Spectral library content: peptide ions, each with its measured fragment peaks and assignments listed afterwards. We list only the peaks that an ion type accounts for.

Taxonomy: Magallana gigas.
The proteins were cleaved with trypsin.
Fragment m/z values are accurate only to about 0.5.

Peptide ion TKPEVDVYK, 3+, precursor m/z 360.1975
-----
129.15   133 [y1-H2O]
147.14   79 [y1]
230.21   129 [b2]
262.77   260 [y4^2]
278.33   276 [b5^2]
310.28   320 [y2]
312.40   175 [y5^2]
326.88   213 [b6-H2O^2 or y8^3]
335.84   452 [b6^2]
354.24   512 [precursor-H2O^3]
409.29   425 [y3]
410.35   106 [y3 13C]
425.38   830 [y7^2]
456.29   340 [b4]
457.38   136 [b4 13C]
466.66   119 [b8^2]
489.47   259 [y8^2]
524.25   1000 [y4]
525.26   218 [y4 13C]
555.28   115 [b5]
670.33   75 [b6]
-----
Confidence: 99%

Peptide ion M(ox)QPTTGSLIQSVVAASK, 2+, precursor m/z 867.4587
-----
276.04   107 [b2]
376.25   94 [y4]
475.25   93 [y5]
557.18   67 [b5-H2O]
575.25   66 [b5]
631.03   56 [y13^2]
661.35   120 [y7]
730.11   1000 [y15^2]
789.43   237 [y8]
790.41   78 [y8 13C]
832.41   92 [b8]
858.60   378 [precursor-H2O^2]
902.47   233 [y9]
903.44   86 [y9 13C]
927.55   70 [b9-H2O]
945.51   74 [b9]
1015.55   80 [y10]
1016.62   64 [y10 13C]
1073.51   56 [b10]
1102.57   111 [y11]
1103.62   87 [y11 13C]
1159.57   325 [y12]
1241.53   53 [b12-H2O]
1260.60   175 [y13]
1261.63   98 [y13 13C]
1358.56   67 [b13]
1440.81   56 [y15-H2O]
1458.76   751 [y15]
1459.72   537 [y15 13C]
1500.65   60 [b15]
-----
Confidence: 99%

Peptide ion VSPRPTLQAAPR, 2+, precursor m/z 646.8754
-----
254.21   35 [y2-H2O]
255.20   91 [y2-NH3]
272.14   47 [y2]
343.29   63 [y3]
440.35   103 [b4]
542.21   39 [y5]
553.96   323 [y10^2]
588.63   112 [y11-H2O^2]
610.38   50 [a6]
637.73   1000 [precursor-H2O^2]
835.43   37 [y8-H2O]
853.48   558 [y8]
854.48   281 [y8 13C]
879.43   47 [b8]
950.54   75 [b9]
993.53   58 [a10]
1021.52   196 [b10]
1022.49   123 [b10 13C]
1089.58   41 [y10-NH3]
-----
Confidence: 99%

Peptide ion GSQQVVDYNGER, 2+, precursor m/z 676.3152
-----
361.30   66 [y3]
401.27   76 [b4]
472.25   59 [a5]
475.27   132 [y4]
482.25   107 [b5-H2O]
483.23   176 [b5-NH3]
484.36   18 [b5-NH3 13C]
500.21   428 [b5]
501.20   109 [b5 13C]
540.31   29 [y9^2]
581.28   69 [b6-H2O]
582.28   125 [b6-NH3]
583.19   25 [b6-NH3 13C]
599.28   369 [b6]
600.34   57 [b6 13C]
604.38   102 [y10^2]
638.28   253 [y5]
639.33   62 [y5 13C]
667.48   443 [precursor-H2O^2]
696.43   34 [b7-H2O]
714.31   91 [b7]
715.34   22 [b7 13C]
753.26   696 [y6]
754.24   241 [y6 13C]
835.36   24 [y7-NH3]
852.34   1000 [y7]
853.32   359 [y7 13C]
877.29   75 [b8]
878.36   40 [b8 13C]
951.40   257 [y8]
952.45   107 [y8 13C]
974.45   30 [b9-NH3]
991.40   59 [b9]
992.43   34 [b9 13C]
1079.42   107 [y9]
1080.44   51 [y9 13C]
1177.41   25 [b11]
1178.48   21 [b11 13C]
-----
Confidence: 99%

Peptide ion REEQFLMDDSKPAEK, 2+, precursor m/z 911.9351
-----
415.34   41 [b3]
426.28   123 [y4-H2O]
444.30   621 [y4]
445.33   80 [y4 13C]
543.32   76 [b4]
641.39   112 [y6-H2O]
659.39   498 [y6]
660.35   111 [y6 13C]
690.36   120 [b5]
691.44   54 [b5 13C]
756.46   42 [y7-H2O]
765.50   125 [b13-H2O^2]
774.48   338 [y7]
803.47   241 [b6]
804.44   80 [b6 13C]
839.20   230 [b14^2]
889.53   71 [y8]
903.16   820 [precursor-H2O^2]
934.45   210 [b7]
935.53   74 [b7 13C]
1020.56   43 [y9]
1032.45   56 [b8-NH3]
1049.49   605 [b8]
1050.47   300 [b8 13C]
1147.60   49 [b9-NH3]
1164.51   1000 [b9]
1165.49   475 [b9 13C]
1251.60   129 [b10]
1252.57   72 [b10 13C]
1361.57   56 [b11-H2O]
1362.68   77 [b11-NH3]
1379.64   842 [b11]
1380.62   549 [b11 13C]
-----
Confidence: 99%

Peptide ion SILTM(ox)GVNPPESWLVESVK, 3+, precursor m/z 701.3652
-----
561.41   222 [y5]
587.53   190 [y10^2]
635.87   1000 [y11^2]
674.48   282 [y6]
675.35   162 [y6 13C]
692.72   540 [y12^2]
718.51   194 [b7]
821.26   215 [b15^2]
832.45   509 [b8]
833.50   221 [b8 13C]
844.71   185 [y15^2]
860.56   132 [y7]
895.25   344 [y16^2]
951.70   299 [y17^2]
978.69   161 [b18^2]
-----
Confidence: 99%